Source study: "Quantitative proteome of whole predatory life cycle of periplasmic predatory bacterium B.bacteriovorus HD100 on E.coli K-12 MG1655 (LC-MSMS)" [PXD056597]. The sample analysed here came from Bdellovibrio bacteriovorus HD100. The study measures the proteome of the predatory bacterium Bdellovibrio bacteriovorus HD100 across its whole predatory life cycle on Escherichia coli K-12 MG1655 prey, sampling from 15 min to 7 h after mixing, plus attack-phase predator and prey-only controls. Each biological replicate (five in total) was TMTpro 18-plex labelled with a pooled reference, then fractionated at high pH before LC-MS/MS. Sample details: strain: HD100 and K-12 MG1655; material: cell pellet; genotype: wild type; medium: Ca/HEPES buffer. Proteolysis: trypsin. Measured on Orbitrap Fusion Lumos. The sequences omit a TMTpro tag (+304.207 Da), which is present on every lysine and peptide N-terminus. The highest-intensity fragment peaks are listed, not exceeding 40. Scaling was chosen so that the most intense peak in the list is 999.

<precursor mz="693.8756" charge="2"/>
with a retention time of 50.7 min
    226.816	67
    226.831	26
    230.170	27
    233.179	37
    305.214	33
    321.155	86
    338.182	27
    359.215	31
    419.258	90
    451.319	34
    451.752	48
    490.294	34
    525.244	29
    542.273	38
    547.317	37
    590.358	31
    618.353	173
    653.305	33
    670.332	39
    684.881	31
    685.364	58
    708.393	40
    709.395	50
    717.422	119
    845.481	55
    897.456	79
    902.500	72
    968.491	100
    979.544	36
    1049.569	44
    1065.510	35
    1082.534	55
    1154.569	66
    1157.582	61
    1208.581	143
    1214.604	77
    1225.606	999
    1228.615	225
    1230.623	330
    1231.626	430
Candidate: NAGAVQGFYR (99%)
Formula: C56[13C]7H96N16[15N]2O17
Precursor error: -0.7 ppm
Backbone bonds with an ion: 8 of 9
Taxon: Bdellovibrio bacteriovorus
Peak identities: 305.214: tag ion, 321.155: y2-NH3, 338.182: y2, 419.258: b1, 490.294: b2, 525.244: y4-NH3, 542.273: y4, 547.317: b3, 590.358: a4, 618.353: b4, 653.305: y5-NH3, 670.332: y5, 685.364: prec-NH3^2, 717.422: b5, 845.481: b6, 897.456: y8, 902.500: b7, 968.491: y9, 1049.569: b8